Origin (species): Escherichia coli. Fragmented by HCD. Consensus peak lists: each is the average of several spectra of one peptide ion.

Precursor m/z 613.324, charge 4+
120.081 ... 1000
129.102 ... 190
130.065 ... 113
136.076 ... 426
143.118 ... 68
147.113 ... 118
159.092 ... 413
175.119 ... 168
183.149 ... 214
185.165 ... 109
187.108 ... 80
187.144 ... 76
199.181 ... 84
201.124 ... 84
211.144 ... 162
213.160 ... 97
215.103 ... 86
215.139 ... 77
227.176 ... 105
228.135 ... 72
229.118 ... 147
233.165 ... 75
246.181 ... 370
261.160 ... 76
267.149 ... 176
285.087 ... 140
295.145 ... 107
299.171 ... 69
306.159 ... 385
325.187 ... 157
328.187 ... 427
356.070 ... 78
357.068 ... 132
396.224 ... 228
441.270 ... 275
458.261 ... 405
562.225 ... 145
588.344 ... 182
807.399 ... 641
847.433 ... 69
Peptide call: IDVLIFFWDPLNAVPHDPDVK, 90%
Modifications: none | Molecular formula: C118H172N26O31 | Monoisotopic mass: 2449.2682 Da | Intensity explained: 76% | Bond coverage: 7 of 20 | Source protein: Methylglyoxal synthase (mgsA, P0A731) | Order not shown by the fragments: I1-D2, I5-V14, P15-D17, P18-D19
Peaks accounted for: 120.081 [imm(F)], 129.102 [y1-H2O+], 147.113 [y1+], 159.092 [imm(W)], 183.149 [int PL-CO], 185.165 [int VL-CO], 187.108 [int DV-CO], 199.181 [int LI-CO], 201.124 [a2+], 211.144 [int PL], 213.160 [int VL], 215.103 [int DV], 227.176 [int LI], 228.135 [int LN], 229.118 [b2+], 233.165 [int IF-CO], 246.181 [y2+], 261.160 [int IF], 267.149 [int FF-CO], 295.145 [int FF], 299.171 [int LNA], 325.187 [int PLN], 328.187 [b3+], 396.224 [int PLNA], 441.270 [b4+], 458.261 [y4+], 562.225 [int PHDPD], 807.399 [y7+]